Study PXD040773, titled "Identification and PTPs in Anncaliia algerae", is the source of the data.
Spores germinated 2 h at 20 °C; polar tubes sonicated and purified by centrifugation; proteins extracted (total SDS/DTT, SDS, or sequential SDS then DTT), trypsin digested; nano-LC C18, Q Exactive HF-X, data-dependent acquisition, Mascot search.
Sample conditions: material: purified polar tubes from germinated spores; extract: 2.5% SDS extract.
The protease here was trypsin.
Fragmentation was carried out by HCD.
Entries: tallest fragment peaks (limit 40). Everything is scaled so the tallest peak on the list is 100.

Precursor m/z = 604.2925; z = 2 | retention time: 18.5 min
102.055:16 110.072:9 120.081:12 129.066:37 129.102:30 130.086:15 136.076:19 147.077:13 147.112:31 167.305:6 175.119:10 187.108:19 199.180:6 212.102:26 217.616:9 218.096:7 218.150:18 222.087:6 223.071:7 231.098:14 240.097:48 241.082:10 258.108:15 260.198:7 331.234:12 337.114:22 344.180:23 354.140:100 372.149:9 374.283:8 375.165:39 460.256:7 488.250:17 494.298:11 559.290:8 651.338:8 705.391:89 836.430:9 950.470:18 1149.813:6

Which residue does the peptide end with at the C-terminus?
The residue is lysine (K).

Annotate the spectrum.
147.11: y1 +K
218.15: y2 +A
331.23: y3 +L
494.30: y4 +Y
705.39: y6 +PN
836.43: y7 +M
950.47: y8 +N
258.11: b2 +EQ
372.15: b3 +N
129.10: y1-H2O
130.09: y1-NH3
240.10: b2-H2O
241.08: b2-NH3
354.14: b3-H2O
102.06: a1
212.10: PN internal
375.17: PNY internal
488.25: PNYL internal
559.29: PNYLA internal
136.08: imm(Y)

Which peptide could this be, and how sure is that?
#1 EQNMPNYLAK [secure, 99%]

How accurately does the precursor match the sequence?
The theoretical m/z is 604.2924, which gives an error of +0.1 ppm.

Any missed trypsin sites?
No site was missed.